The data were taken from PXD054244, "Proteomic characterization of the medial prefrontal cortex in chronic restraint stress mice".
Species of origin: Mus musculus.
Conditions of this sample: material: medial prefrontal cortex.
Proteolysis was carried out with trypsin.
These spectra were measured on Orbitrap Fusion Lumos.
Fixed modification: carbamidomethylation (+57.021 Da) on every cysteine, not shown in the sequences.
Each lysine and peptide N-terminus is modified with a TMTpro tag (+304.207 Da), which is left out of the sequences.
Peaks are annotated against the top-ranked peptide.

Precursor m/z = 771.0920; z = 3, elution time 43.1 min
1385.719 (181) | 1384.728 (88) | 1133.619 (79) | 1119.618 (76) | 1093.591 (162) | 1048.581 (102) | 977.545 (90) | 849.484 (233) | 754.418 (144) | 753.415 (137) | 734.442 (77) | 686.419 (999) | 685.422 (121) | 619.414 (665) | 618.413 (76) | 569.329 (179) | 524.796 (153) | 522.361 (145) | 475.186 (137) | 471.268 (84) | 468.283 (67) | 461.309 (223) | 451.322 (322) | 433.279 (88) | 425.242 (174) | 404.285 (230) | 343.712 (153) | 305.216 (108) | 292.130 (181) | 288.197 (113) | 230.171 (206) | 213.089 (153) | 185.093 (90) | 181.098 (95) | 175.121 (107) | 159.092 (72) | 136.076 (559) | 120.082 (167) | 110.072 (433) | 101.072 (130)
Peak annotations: [(686.419, "b4"), (619.414, "y3"), (136.076, "Y immonium"), (451.322, "y1"), (849.484, "b5"), (404.285, "b1"), (461.309, "b2"), (292.130, "int(QY)"), (120.082, "F immonium"), (1093.591, "y7"), (213.089, "int(PD)"), (522.361, "y2"), (475.186, "int(PDFD)"), (101.072, "Q immonium"), (305.216, "whole tag"), (1048.581, "b7"), (185.093, "int(PD-CO)"), (977.545, "b6"), (734.442, "y4"), (1119.618, "b8")]
Suggested sequence: VGPQYQAAVPDFDPAK
Probability: 0.99
Matched intensity: 64% | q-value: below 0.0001 | Protein match: REST corepressor 1 (Rcor1, Q8CFE3) | Location: 101-116 | Taxon: Mus musculus | Neutral mass: 2310.254 Da | Order not shown by the fragments: P3-Q4, P10-F12